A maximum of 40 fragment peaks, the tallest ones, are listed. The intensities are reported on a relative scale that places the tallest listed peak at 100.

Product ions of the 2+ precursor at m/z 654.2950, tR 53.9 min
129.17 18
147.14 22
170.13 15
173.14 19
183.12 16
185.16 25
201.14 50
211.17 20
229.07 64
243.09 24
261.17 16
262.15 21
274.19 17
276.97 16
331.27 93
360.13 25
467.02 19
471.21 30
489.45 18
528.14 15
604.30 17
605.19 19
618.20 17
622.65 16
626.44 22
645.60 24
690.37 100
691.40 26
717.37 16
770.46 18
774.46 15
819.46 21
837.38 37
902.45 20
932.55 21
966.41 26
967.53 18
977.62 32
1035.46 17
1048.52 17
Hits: {"[Acetyl]-ADIEM[Oxidation]PFDPSK": "likely"}
Annotated peaks: y6 (690.37) | y3 (331.27) | b2 (229.07) | a2 (201.14) | y7 (837.38) | b4 (471.21) | y6 isotope (691.40) | y8 (966.41) | prec-18^2+ (645.60) | y1 (147.14) | b2-18 (211.17) | y1-18 (129.17) | y8 isotope (967.53) | b5 (618.20)

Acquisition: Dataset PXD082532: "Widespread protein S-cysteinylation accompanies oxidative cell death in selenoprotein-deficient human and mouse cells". The study's record names Homo sapiens and Mus musculus. Sample details: extract: in-gel tryptic digest. Digested with trypsin. The spectra come from Orbitrap Fusion Lumos, and fragmentation was by HCD. Fragment m/z values are accurate only to about 0.5.